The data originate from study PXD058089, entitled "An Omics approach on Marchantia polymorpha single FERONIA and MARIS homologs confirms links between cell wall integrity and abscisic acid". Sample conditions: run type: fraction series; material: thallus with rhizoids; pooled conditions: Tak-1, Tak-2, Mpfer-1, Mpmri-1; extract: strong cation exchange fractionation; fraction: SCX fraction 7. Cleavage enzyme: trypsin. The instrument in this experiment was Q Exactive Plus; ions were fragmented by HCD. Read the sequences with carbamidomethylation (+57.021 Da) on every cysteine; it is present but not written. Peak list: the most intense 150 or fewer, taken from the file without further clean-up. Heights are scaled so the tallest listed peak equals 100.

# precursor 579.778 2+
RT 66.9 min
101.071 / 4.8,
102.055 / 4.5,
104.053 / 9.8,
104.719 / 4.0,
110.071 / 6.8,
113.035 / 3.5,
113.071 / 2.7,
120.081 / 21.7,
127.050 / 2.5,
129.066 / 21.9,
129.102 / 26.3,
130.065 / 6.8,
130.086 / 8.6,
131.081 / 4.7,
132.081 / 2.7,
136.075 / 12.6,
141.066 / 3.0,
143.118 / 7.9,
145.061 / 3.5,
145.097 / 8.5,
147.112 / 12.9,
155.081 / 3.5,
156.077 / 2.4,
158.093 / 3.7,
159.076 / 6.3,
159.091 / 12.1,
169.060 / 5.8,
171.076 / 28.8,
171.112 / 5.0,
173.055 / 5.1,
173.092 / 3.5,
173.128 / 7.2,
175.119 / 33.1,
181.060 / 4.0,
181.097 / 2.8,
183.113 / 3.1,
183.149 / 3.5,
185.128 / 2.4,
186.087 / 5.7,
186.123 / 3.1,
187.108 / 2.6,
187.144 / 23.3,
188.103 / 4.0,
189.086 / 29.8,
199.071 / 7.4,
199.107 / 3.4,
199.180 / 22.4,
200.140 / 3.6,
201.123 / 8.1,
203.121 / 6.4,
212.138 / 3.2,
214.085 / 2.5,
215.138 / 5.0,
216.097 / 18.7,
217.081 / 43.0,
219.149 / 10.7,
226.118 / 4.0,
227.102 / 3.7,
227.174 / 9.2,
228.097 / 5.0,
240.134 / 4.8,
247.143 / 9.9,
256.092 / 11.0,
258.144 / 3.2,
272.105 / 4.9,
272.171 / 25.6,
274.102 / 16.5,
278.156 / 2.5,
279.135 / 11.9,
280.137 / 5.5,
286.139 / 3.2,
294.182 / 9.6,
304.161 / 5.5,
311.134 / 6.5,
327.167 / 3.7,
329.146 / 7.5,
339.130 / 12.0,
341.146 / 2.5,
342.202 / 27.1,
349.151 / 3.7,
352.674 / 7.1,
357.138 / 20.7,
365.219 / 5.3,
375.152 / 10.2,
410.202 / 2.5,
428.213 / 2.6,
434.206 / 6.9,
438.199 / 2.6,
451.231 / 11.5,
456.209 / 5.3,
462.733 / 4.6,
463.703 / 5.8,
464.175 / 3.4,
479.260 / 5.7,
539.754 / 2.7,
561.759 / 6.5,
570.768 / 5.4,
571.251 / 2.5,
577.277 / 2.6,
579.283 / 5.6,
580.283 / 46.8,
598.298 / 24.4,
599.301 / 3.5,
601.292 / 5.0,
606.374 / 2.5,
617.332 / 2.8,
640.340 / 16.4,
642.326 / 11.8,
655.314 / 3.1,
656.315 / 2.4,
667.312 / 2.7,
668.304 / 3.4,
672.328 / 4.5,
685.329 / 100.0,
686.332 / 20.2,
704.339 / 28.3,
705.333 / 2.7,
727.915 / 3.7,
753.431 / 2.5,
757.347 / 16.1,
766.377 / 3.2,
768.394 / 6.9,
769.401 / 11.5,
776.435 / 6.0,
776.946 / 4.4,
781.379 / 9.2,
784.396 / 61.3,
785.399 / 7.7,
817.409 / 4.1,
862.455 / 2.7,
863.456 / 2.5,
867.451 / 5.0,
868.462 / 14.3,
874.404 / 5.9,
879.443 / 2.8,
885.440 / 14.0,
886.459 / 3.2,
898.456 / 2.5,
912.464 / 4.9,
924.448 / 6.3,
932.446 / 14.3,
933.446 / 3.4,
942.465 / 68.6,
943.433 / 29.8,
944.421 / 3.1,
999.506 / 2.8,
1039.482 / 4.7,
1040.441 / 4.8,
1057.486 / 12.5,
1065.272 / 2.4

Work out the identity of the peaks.
175.119 -> y1, 304.161 -> y2, 451.231 -> y3, 598.298 -> y4, 685.329 -> y5, 784.396 -> y6, 885.440 -> y7, 942.465 -> y8, 1057.486 -> y9, 217.081 -> b2, 274.102 -> b3, 375.152 -> b4, 158.093 -> y1-NH3, 434.206 -> y3-NH3, 580.283 -> y4-H2O, 667.312 -> y5-H2O, 668.304 -> y5-NH3, 924.448 -> y8-H2O, 462.733 -> y8-H2O 2+, 1039.482 -> y9-H2O, 199.071 -> b2-H2O, 256.092 -> b3-H2O, 357.138 -> b4-H2O, 456.209 -> b5-H2O, 189.086 -> a2, 570.768 -> prec-H2O 2+, 131.081 -> internal GT-CO, 141.066 -> internal GT-H2O, 145.061 -> internal DG-CO, 159.076 -> internal GT, 173.055 -> internal DG, 173.128 -> internal TV-CO, 183.113 -> internal TV-H2O, 187.108 -> internal VS, 201.123 -> internal TV, 240.134 -> internal GTV-H2O, 258.144 -> internal GTV, 102.055 -> imm E, 120.081 -> imm F, 599.301 -> y4 isotope, 686.332 -> y5 isotope, 785.399 -> y6 isotope

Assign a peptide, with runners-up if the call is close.
TDGTVSFFER
Match probability: 0.99
Likely co-fragmented peptide: TNWDYNAFK, 2+, precursor 579.76. Ions: 147.112 -> y1, 216.097 -> b2, 294.182 -> y2, 365.219 -> y3, 479.260 -> y4, 642.326 -> y5, 757.347 -> y6, 943.433 -> y7